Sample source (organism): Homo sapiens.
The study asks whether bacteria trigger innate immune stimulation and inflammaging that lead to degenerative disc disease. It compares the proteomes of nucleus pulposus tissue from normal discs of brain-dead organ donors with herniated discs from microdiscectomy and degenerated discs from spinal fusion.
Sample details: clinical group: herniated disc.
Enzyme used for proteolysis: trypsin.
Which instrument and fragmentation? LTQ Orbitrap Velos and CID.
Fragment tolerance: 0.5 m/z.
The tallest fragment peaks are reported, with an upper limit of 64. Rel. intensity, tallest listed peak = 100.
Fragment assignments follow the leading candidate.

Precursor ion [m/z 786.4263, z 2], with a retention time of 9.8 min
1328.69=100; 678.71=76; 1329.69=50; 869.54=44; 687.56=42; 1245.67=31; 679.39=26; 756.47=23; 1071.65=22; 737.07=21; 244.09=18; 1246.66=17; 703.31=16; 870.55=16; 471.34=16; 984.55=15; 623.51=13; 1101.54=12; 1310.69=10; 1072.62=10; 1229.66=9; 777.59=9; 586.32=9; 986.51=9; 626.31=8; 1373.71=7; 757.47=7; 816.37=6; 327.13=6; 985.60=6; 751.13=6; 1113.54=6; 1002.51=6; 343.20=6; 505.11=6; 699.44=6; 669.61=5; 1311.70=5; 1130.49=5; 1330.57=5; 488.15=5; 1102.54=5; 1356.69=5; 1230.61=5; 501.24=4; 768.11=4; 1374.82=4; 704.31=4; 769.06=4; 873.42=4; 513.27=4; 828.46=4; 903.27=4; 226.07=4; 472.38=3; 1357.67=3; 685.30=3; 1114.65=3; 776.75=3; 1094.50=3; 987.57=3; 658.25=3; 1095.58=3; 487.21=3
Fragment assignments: y2 (244.09) | y3 (343.20) | y4 (471.34) | y5 (586.32) | y6 (699.44) | y7 (756.47) | y8 (869.54) | y9 (984.55) | y10 (1071.65) | y11 (1245.67) | y11++ (623.51) | y12 (1373.71) | y12++ (687.56) | y13++ (737.07) | b3 (327.13) | b4 (501.24) | b6 (703.31) | b7 (816.37) | b8 (873.42) | b9 (986.51) | b10 (1101.54) | b11 (1229.66) | b12 (1328.69) | y2-H2O (226.07) | y12-NH3 (1356.69) | b6-H2O (685.30) | b12-H2O (1310.69) | parent-H2O++ (777.59) | y4 isotope (472.38) | b6 isotope (704.31) | y7 isotope (757.47) | y8 isotope (870.55) | y9 isotope (985.60) | b9 isotope (987.57) | y10 isotope (1072.62) | b10 isotope (1102.54) | b11 isotope (1230.61) | y11 isotope (1246.66) | b12 isotope (1329.69) | y12-NH3 isotope (1357.67) | y12 isotope (1374.82)
Rank 1: VVQC(pam)SDLGLDKVPK
Reliability: fairly high, 90%
Runners-up: -
Mods: propionamide on C4
Elemental formula: C68H118N18O22S
Monoisotopic mass: 1570.8389 Da
Precursor mass error: -0.5 ppm
Intensity explained: 75%
Backbone bonds with an ion: 12 of 13
Protein: Decorin (DCN, P07585)
Location: 64-77
Species: Homo sapiens
Neutral mass: 1570.838 Da